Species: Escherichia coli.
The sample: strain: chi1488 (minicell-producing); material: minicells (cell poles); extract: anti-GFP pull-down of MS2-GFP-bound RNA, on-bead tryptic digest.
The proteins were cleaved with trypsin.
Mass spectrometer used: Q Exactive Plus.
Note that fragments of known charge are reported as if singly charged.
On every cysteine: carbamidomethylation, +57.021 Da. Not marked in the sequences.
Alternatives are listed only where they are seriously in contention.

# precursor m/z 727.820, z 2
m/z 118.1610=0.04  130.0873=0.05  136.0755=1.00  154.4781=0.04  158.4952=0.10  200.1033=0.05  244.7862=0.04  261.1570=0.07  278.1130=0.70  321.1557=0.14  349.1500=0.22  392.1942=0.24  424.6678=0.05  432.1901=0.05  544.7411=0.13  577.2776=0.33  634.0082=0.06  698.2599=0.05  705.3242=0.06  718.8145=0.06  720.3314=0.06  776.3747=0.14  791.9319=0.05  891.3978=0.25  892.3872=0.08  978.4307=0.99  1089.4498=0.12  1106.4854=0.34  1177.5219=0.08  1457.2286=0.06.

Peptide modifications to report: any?
None to report.

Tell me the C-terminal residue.
Lysine, symbol K.

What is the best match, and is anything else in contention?
GGYAQSDAQGQMNK
Confidence in the match: 99%

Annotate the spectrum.
261.1570 -> y2; 392.1942 -> y3; 577.2776 -> y5; 705.3242 -> y6; 776.3747 -> y7; 891.3978 -> y8; 978.4307 -> y9; 1106.4854 -> y10; 1177.5219 -> y11; 278.1130 -> b3; 349.1500 -> b4; 130.0873 -> y1-NH3; 1089.4498 -> y10-NH3; 544.7411 -> y10-H2O 2+; 321.1557 -> a4; 718.8145 -> p-H2O 2+; 200.1033 -> int(AQ); 136.0755 -> imm. Y

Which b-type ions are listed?
b3 and b4.

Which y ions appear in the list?
y2, y3, y5, y6, y7, y8, y9, y10 and y11.